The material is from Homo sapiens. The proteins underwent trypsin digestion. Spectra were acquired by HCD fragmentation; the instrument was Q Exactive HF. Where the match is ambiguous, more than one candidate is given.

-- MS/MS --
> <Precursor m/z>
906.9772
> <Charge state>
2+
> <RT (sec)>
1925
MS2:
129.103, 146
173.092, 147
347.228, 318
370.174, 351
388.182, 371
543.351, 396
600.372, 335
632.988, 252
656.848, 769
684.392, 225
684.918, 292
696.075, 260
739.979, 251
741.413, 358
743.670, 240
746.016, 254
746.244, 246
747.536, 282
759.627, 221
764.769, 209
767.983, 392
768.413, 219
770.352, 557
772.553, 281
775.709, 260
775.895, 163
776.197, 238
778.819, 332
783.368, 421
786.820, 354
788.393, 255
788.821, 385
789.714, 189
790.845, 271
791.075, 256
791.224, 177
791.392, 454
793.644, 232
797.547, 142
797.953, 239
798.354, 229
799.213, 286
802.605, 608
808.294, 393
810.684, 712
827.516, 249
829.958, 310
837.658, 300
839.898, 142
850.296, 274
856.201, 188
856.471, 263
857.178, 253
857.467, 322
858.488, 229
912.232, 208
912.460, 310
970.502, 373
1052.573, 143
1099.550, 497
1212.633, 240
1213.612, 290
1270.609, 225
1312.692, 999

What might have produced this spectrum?
TAASGIPYH[Carbamidomethyl]SEVPVSLK (good, 85%)

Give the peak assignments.
y1-H2O 129.103
b2 173.092
y3 347.228
b5-H2O 370.174
b5 388.182
y5 543.351
y11 2+ 656.848
int(PYH[Carbamidomethyl]SEV) 770.352
y8 858.488
y9 1052.573
b12 1270.609
y11 1312.692

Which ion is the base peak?
m/z 1312.692 is identified as y11, representing the last 11 residues (PYHSEVPVSLK), charge 1+.

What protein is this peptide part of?
Spectrin beta chain, non-erythrocytic 1 (SPTBN1, Q01082), residues 2242 to 2258.